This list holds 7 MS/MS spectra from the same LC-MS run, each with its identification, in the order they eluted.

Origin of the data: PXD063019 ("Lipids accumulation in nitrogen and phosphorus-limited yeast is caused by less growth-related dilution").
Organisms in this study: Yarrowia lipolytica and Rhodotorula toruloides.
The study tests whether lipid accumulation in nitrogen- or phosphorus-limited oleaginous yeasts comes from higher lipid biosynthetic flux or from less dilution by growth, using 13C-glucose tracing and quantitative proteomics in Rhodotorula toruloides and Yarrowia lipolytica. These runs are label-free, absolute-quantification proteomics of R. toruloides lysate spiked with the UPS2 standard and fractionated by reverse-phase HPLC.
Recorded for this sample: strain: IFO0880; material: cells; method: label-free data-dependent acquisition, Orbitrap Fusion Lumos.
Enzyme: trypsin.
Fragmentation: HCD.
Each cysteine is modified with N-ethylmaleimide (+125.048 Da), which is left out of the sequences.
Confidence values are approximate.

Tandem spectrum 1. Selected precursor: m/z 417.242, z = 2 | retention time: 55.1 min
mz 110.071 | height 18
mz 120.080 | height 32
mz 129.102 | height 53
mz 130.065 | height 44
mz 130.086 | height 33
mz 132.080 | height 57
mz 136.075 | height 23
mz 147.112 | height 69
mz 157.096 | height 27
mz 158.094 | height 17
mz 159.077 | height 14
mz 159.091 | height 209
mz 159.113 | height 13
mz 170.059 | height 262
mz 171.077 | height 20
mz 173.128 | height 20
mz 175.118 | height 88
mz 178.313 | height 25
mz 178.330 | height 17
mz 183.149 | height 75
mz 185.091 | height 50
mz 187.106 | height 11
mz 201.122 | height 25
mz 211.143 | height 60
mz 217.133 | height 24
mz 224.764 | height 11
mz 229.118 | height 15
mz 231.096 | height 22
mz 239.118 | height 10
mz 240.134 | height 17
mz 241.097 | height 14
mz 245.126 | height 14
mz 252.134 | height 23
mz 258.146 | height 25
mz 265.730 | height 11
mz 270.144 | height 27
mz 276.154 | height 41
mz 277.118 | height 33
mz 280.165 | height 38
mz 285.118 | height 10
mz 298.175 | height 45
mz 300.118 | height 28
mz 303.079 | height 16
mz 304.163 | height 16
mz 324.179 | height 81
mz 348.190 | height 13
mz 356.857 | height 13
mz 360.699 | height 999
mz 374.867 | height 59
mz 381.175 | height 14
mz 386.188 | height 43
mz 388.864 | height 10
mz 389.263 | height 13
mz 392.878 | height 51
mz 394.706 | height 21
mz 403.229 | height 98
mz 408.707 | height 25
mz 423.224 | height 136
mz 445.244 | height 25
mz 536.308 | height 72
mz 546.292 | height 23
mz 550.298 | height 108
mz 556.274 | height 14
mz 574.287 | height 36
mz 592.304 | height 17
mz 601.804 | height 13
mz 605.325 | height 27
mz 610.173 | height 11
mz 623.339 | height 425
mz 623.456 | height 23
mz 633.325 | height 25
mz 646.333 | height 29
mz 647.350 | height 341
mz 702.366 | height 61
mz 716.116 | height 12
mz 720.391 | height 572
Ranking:
  LPSIFEK - 0.99
Backbone bonds with an ion: 6 of 6; Neutral mass: 832.469 Da; Order not fixed by the main ion series: none
Peak assignments:
120.080: Imm-F
129.102: y1-H2O
130.086: y1-NH3
147.112: y1
157.096: internal-PS-CO
173.128: internal-SI-CO
183.149: a2
185.091: internal-PS
201.122: internal-SI
211.143: b2
258.146: y2-H2O
276.154: y2
277.118: internal-FE
280.165: b3-H2O
298.175: b3
348.190: internal-SIF
360.699: y6²⁺
423.224: y3
445.244: internal-PSIF
536.308: y4
574.287: internal-PSIFE
605.325: y5-H2O
623.339: y5
720.391: y6

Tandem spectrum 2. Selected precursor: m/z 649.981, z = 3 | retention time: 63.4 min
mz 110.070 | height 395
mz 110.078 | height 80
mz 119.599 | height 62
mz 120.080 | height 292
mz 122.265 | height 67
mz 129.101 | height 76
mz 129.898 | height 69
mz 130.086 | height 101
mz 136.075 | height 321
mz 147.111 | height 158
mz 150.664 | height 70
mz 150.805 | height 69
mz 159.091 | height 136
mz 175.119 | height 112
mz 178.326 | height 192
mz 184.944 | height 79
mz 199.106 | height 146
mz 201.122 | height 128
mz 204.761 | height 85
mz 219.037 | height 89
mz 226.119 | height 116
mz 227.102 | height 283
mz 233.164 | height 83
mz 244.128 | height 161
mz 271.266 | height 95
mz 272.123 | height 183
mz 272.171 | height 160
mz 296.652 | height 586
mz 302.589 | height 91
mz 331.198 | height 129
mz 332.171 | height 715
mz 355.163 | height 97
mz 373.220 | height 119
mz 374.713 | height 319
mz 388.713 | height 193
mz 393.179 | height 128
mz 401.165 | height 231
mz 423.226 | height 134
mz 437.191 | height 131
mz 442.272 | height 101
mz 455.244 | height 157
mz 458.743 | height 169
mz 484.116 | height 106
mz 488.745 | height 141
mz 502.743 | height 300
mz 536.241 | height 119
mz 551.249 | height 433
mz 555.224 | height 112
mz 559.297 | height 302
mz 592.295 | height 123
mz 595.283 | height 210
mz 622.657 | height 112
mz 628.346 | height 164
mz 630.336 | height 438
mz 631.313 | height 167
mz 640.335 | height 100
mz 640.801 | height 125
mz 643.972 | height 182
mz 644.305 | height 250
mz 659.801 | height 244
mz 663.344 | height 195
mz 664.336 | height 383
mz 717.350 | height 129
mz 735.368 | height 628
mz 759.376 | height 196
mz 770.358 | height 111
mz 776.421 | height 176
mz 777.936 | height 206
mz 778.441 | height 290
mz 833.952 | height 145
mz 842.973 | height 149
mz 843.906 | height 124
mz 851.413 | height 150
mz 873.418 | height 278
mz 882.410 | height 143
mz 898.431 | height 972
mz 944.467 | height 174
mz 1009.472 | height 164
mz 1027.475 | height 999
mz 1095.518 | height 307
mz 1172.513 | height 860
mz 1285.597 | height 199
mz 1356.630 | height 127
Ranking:
  HGLFHAICANEAWTPR - 0.99
Backbone bonds with an ion: 12 of 15; Neutral mass: 1946.921 Da; Order not fixed by the main ion series: H1-F4
Peak assignments:
110.070: Imm-H
120.080: Imm-F
159.091: Imm-W
175.119: y1
272.171: y2
296.652: b5²⁺
332.171: b6²⁺
373.220: y3
388.713: b7²⁺
455.244: b4
502.743: b8²⁺
559.297: y4
592.295: b5
595.283: b10²⁺
630.336: y5
643.972: precursor-H2O³⁺
644.305: precursor-NH3³⁺
659.801: b11²⁺
663.344: b6
759.376: y6
776.421: b7
873.418: y7
944.467: y8
1172.513: y9
1285.597: y10
1356.630: y11

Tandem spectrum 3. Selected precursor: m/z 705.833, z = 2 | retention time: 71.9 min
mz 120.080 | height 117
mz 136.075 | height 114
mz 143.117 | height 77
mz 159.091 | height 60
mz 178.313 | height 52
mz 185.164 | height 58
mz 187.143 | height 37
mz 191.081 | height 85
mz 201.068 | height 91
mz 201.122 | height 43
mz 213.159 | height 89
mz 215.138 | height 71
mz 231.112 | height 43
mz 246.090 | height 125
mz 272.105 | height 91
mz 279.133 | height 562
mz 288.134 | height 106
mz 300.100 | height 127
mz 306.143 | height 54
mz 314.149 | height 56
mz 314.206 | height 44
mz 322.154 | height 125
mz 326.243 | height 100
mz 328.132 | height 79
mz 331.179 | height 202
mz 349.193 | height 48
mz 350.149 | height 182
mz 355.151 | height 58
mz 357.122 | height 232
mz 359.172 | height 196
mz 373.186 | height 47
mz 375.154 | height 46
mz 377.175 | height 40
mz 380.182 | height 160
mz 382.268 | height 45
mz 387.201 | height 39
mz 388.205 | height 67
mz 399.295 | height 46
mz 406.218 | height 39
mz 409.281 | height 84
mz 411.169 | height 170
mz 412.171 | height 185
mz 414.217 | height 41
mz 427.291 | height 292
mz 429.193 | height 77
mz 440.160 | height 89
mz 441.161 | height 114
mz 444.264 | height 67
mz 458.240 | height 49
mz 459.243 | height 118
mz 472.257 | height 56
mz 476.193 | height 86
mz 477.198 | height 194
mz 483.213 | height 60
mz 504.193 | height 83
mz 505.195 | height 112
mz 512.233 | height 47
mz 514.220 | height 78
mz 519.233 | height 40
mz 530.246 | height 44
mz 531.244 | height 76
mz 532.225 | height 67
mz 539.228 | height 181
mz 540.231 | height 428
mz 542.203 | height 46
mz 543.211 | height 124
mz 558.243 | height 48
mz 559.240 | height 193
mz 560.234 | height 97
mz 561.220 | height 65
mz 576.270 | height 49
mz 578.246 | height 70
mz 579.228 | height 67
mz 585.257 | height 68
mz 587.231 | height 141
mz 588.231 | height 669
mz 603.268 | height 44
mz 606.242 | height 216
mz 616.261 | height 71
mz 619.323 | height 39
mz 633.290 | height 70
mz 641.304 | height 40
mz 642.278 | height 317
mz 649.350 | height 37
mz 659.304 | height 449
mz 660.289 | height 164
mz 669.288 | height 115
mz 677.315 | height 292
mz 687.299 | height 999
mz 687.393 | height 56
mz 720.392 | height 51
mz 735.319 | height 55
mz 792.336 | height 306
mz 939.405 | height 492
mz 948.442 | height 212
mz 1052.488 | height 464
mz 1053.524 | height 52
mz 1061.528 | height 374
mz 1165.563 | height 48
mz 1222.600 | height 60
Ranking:
  GMGILFGGVSDDDK - 0.99
Backbone bonds with an ion: 8 of 13; Neutral mass: 1409.651 Da; Order not fixed by the main ion series: G8-V9, S10-K14
Peak assignments:
120.080: Imm-F
246.090: b3
331.179: a4
359.172: b4
444.264: a5
472.257: b5
561.220: y5-H2O
579.228: y5
619.323: b6
660.289: y6-H2O
677.315: y13²⁺
735.319: y7
792.336: y8
939.405: y9
1052.488: y10
1165.563: y11
1222.600: y12

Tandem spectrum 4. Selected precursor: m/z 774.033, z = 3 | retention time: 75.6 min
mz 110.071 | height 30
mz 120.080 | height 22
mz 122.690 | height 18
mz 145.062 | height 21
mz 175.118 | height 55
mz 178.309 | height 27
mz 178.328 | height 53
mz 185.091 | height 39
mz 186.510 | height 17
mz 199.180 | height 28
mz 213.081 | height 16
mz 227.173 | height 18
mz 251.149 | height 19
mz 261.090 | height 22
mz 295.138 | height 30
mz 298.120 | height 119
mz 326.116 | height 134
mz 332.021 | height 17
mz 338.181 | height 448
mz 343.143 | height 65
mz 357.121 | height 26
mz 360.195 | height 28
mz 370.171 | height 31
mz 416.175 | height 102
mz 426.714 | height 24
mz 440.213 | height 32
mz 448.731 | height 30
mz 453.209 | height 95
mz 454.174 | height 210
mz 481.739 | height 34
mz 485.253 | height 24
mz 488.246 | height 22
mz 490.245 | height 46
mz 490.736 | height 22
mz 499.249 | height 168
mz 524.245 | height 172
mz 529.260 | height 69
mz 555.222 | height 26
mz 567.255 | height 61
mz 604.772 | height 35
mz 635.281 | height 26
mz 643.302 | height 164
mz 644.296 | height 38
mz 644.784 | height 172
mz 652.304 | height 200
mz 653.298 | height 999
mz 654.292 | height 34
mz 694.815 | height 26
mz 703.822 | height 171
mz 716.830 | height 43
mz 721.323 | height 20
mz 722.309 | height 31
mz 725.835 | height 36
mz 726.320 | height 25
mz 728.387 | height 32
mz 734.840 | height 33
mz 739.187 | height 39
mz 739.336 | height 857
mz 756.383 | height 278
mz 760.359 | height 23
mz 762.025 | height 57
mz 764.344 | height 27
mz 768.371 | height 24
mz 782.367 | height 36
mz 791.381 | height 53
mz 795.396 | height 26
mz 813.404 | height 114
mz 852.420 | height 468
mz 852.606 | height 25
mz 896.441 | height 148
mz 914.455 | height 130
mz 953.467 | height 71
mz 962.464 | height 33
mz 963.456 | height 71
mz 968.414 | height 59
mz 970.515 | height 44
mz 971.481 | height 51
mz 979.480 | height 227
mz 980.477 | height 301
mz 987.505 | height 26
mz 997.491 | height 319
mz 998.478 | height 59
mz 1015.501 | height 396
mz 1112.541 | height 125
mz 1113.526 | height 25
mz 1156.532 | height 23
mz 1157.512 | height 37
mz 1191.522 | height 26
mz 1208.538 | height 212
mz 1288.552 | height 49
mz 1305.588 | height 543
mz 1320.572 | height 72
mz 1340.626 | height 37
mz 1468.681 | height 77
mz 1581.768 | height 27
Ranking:
  MFHLNIGTTPCQLSQADYR - 0.99
Backbone bonds with an ion: 16 of 18; Neutral mass: 2319.077 Da; Order not fixed by the main ion series: M1-H3
Peak assignments:
110.071: Imm-H
120.080: Imm-F
175.118: y1
251.149: internal-HL
298.120: internal-PC-CO
326.116: internal-PC
338.181: y2
357.121: internal-CQ
370.171: y6²⁺
416.175: b3
426.714: y7²⁺
453.209: y3
454.174: internal-PCQ
481.739: y8-H2O²⁺
499.249: b9-H2O²⁺
524.245: y4
529.260: b4
555.222: internal-TPCQ
567.255: internal-PCQL
604.772: y9²⁺
635.281: y5-NH3
643.302: b5
644.296: y10-H2O²⁺
644.784: y10-NH3²⁺
652.304: y5
653.298: y10²⁺
654.292: internal-PCQLS
694.815: y11-H2O²⁺
703.822: y11²⁺
721.323: y6-H2O
722.309: y6-NH3
725.835: b12-H2O²⁺
726.320: b12-NH3²⁺
728.387: a6
734.840: b12²⁺
739.336: y6
756.383: b6
791.381: b13²⁺
795.396: b7-H2O
813.404: b7
852.420: y7
896.441: b8-H2O
914.455: b8
962.464: y8-H2O
963.456: y8-NH3
980.477: y8
987.505: a9
997.491: b9-H2O
998.478: b9-NH3
1015.501: b9
1208.538: y9
1288.552: y10-NH3
1305.588: y10
1468.681: b12
1581.768: b13

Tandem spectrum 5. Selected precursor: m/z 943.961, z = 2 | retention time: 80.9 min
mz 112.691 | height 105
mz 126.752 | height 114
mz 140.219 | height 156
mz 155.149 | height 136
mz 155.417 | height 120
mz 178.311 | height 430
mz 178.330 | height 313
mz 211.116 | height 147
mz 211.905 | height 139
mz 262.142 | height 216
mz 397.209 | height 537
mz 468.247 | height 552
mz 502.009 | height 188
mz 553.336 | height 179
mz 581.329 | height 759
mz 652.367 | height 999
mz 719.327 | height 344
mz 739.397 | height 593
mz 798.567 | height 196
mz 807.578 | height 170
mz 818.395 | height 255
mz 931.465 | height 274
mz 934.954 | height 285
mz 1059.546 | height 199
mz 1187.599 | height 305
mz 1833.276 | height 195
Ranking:
  IGTSCLQQLVEDNVDK - 0.90
Backbone bonds with an ion: 5 of 15; Neutral mass: 1885.907 Da; Order not fixed by the main ion series: I1-L6, Q8-L9, E11-V14, D15-K16
Peak assignments:
262.142: y2
719.327: y6
818.395: y7
1059.546: y9
1187.599: y10

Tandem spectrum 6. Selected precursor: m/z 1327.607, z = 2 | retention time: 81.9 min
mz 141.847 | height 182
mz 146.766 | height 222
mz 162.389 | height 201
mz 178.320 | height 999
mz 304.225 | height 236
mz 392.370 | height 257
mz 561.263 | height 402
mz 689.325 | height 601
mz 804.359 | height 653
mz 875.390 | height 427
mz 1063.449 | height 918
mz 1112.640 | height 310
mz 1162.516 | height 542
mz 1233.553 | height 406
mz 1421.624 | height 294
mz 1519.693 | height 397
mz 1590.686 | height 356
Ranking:
  SDITSFVNEAATNAAVGMADGAGPMEK - 0.90
Backbone bonds with an ion: 6 of 26; Organism: Rhodotorula toruloides; Neutral mass: 2653.199 Da; Order not fixed by the main ion series: S1-A14, G17-M18, A19-D20, G21-A22, G23-K27
Peak assignments:
561.263: y5
689.325: y7
875.390: y9
1063.449: y11
1162.516: y12
1233.553: y13

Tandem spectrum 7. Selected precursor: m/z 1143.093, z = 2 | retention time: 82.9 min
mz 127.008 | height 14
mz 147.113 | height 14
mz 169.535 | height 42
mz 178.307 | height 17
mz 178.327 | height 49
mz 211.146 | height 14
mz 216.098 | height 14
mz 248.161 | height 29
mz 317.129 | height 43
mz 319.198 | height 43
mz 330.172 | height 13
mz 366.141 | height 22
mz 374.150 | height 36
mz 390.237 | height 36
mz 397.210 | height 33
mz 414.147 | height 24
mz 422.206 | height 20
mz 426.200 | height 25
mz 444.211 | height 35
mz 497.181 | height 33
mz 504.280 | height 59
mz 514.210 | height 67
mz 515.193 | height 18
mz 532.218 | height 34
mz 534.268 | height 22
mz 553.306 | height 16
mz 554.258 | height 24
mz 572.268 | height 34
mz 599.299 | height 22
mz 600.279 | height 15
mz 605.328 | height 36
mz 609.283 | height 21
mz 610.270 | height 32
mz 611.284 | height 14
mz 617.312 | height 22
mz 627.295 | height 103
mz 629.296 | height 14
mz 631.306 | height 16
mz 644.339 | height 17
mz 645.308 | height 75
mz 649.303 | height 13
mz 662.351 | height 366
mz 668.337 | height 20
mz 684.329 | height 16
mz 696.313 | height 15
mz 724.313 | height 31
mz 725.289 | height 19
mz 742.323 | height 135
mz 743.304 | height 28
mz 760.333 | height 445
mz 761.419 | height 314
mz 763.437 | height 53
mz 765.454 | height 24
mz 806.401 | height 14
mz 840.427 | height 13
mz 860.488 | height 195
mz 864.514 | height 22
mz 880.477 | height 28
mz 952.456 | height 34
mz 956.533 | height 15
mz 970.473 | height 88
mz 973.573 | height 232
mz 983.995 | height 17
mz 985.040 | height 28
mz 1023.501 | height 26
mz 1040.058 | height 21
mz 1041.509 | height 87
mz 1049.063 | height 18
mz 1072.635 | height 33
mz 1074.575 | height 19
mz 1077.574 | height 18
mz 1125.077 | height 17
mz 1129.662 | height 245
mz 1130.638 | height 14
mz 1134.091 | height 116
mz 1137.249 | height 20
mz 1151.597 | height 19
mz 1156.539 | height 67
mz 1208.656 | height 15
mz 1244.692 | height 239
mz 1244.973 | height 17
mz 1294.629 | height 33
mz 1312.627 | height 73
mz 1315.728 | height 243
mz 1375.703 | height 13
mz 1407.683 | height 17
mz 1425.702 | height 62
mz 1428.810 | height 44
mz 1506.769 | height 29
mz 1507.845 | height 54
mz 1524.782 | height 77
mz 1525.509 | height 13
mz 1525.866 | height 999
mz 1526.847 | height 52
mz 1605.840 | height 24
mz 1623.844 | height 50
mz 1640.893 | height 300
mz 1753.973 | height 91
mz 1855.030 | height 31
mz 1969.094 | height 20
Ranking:
  MGQGGTLDPLADGVLVVGTNAATK - 0.99
Backbone bonds with an ion: 23 of 23; Neutral mass: 2284.171 Da; Order not fixed by the main ion series: none
Peak assignments:
147.113: y1
211.146: internal-PL
216.098: internal-TN
248.161: y2
317.129: b3
319.198: y3
374.150: b4
390.237: y4
397.210: internal-DPLA
414.147: b5-NH3
504.280: y5
514.210: b6-H2O
515.193: b6-NH3
532.218: b6
605.328: y6
617.312: a7
627.295: b7-H2O
644.339: y7-H2O
645.308: b7
662.351: y7
742.323: b8-H2O
743.304: b8-NH3
760.333: b8
761.419: y8
763.437: y16²⁺
860.488: y9
952.456: b10-H2O
956.533: y20²⁺
970.473: b10
973.573: y10
985.040: y21²⁺
1023.501: b11-H2O
1040.058: y22-H2O²⁺
1041.509: b11
1049.063: y22²⁺
1072.635: y11
1077.574: y23²⁺
1129.662: y12
1134.091: precursor-H2O²⁺
1156.539: b12
1244.692: y13
1294.629: b14-H2O
1312.627: b14
1315.728: y14
1425.702: b15
1428.810: y15
1506.769: b16-H2O
1507.845: y16-H2O
1524.782: b16
1525.866: y16
1605.840: b17-H2O
1623.844: b17
1640.893: y17
1753.973: y18
1855.030: y19